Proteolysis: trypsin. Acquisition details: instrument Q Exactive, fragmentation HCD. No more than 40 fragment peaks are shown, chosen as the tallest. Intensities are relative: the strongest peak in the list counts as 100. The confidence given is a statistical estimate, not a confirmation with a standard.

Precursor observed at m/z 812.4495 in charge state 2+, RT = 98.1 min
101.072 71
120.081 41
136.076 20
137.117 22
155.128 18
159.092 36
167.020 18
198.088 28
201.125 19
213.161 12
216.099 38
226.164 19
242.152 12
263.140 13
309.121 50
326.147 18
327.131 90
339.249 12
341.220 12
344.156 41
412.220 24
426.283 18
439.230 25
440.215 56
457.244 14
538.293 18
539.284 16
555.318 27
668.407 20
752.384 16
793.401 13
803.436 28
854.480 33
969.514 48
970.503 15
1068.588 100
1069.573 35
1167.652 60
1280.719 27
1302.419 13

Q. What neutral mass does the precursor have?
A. The calculation (m/z − 1.00728) × 2 returns 1622.884 Da.

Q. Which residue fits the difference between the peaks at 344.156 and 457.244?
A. A difference of 113.088 is observed; it matches leucine or isoleucine (L/I), residue mass 113.084.

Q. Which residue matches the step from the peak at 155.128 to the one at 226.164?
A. Subtraction gives 71.036, which matches the residue mass of alanine (A) (71.037).

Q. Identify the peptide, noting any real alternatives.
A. QSQLVVDWLESIAK(+8.01)
Match probability: 99%

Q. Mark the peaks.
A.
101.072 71 a(1)
120.081 41 unknown
136.076 20 unknown
137.117 22 y(1)-H2O
155.128 18 y(1)
159.092 36 immonium W
167.020 18 unknown
198.088 28 b(2)-H2O
201.125 19 int SI
213.161 12 int LV
216.099 38 b(2)
226.164 19 y(2)
242.152 12 int QL
263.140 13 unknown
309.121 50 unknown
326.147 18 b(3)-H2O
327.131 90 b(3)-NH3
339.249 12 y(3)
341.220 12 int QLV
344.156 41 b(3)
412.220 24 unknown
426.283 18 y(4)
439.230 25 b(4)-H2O
440.215 56 b(4)-NH3
457.244 14 b(4)
538.293 18 b(5)-H2O
539.284 16 b(5)-NH3
555.318 27 y(5)
668.407 20 y(6)
752.384 16 b(7)-H2O
793.401 13 unknown
803.436 28 precursor-H2O^2
854.480 33 y(7)
969.514 48 y(8)
970.503 15 unknown
1068.588 100 y(9)
1069.573 35 b(9)
1167.652 60 y(10)
1280.719 27 y(11)
1302.419 13 unknown

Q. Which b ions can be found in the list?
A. b2, b3, b4 and b9.